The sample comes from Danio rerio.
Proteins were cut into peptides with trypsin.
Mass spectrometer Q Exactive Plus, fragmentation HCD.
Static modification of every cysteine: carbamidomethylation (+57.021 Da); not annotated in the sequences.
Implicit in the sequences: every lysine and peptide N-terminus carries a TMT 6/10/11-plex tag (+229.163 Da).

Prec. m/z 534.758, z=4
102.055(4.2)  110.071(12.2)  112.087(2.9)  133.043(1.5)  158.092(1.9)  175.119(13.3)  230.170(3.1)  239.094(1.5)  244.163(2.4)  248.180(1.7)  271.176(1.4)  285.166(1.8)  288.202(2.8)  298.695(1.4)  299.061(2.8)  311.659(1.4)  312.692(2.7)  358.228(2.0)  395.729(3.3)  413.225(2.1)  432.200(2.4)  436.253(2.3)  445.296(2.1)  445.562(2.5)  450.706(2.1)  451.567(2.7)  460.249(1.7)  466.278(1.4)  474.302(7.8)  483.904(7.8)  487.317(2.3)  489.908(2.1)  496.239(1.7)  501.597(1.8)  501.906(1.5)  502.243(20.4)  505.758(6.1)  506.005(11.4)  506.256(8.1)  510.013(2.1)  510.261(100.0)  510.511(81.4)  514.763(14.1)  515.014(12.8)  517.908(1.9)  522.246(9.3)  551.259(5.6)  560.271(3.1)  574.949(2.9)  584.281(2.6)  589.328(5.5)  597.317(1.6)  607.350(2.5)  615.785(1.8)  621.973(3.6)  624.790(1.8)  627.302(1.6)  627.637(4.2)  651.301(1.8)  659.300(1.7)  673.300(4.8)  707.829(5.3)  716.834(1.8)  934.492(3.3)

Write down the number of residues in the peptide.
Residues: 16.

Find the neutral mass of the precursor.
2135.003 Da, where the mass equals 4 times (m/z − 1.00728).

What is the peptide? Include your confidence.
TRHPS[+79.9663]EGSRDDDSVLR
Confidence: 0.98
Other possibilities: none close

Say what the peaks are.
precursor-H3PO4(4+) (510.261), precursor-H3PO4(4+)+i (510.511), y1 (175.119), Imm-H (110.071), y4 (474.302), y5 (589.328), b10-H2O(2+) (707.829), Imm-E (102.055), b5-H3PO4(2+) (395.729), whole tag (230.170), y10(2+) (560.271), Imm-R-NH3 (112.087), y2 (288.202), b3(2+) (312.692), b3-NH3 (607.350), b2(2+) (244.163), b2 (487.317), y1-NH3 (158.092), b10(2+) (716.834), y11-H2O(2+) (615.785), y11(2+) (624.790), y12-H3PO4(2+) (659.300), b6-H3PO4(2+) (460.249), y2-NH3 (271.176)

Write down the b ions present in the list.
b2, b3 and b10.